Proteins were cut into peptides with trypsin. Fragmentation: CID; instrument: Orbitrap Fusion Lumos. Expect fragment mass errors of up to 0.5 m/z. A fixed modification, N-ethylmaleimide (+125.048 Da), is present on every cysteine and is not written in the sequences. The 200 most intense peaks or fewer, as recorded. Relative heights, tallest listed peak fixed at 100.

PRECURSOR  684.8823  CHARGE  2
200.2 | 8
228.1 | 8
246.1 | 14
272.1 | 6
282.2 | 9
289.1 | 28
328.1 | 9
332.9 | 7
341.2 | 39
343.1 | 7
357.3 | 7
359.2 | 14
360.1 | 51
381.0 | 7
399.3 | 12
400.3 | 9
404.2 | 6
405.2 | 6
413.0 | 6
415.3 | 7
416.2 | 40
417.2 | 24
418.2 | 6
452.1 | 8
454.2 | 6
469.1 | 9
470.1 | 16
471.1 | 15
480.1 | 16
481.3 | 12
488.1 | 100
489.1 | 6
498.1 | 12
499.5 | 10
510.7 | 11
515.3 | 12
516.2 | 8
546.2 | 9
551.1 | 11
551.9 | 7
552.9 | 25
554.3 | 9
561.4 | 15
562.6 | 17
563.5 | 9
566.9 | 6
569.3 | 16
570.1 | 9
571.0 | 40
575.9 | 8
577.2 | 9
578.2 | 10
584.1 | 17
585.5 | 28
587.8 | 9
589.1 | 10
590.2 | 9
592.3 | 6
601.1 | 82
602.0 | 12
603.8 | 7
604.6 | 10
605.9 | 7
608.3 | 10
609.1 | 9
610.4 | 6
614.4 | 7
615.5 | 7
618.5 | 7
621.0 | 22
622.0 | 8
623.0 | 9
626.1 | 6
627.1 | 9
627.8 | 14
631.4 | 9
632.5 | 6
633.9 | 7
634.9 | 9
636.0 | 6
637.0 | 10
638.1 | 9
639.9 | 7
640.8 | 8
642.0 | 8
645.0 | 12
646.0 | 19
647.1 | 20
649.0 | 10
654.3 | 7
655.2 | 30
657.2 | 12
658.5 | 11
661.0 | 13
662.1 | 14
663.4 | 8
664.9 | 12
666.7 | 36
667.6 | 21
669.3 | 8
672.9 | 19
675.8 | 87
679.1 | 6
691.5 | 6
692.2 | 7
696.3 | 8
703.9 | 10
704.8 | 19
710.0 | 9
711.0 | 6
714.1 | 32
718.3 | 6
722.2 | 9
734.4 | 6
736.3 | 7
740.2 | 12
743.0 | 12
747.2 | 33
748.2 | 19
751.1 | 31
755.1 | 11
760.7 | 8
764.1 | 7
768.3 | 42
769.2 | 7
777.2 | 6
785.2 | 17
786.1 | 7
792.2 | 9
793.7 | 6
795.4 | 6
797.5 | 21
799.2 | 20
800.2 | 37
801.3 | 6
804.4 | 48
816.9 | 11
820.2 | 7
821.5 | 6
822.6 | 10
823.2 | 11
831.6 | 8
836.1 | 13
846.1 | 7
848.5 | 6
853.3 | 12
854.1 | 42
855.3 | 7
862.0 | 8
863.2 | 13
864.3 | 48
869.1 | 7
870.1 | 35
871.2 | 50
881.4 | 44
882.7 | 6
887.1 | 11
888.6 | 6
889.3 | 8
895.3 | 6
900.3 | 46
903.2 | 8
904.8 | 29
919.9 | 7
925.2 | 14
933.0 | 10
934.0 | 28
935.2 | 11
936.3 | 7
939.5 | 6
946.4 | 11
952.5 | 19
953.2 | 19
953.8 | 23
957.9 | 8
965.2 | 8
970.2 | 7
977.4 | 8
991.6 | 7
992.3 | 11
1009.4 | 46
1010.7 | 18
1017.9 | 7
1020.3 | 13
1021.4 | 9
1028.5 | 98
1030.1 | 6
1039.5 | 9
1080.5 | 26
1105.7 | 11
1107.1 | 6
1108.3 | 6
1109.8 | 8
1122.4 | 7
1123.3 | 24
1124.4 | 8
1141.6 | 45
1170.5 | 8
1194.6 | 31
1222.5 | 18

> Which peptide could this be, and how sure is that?
NLLQDALLQANR 99%

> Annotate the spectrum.
* 228.1 = b2
* 289.1 = y2
* 341.2 = b3
* 343.1 = y3-NH3
* 360.1 = y3
* 452.1 = b4-NH3
* 469.1 = b4
* 470.1 = y4-H2O
* 488.1 = y4
* 489.1 = y4 13C
* 571.0 = y10^2
* 584.1 = b5
* 601.1 = y5
* 602.0 = y5 13C
* 655.2 = b6
* 675.8 = precursor-H2O^2
* 696.3 = y6-H2O
* 714.1 = y6
* 768.3 = b7
* 769.2 = b7 13C
* 881.4 = b8
* 900.3 = y8
* 1009.4 = b9
* 1028.5 = y9
* 1080.5 = b10
* 1141.6 = y10
* 1194.6 = b11

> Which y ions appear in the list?
y2, y3, y4, y5, y6, y8, y9 and y10.

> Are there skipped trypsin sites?
Missed cleavages: none.

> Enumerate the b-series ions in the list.
b2, b3, b4, b5, b6, b7, b8, b9, b10 and b11.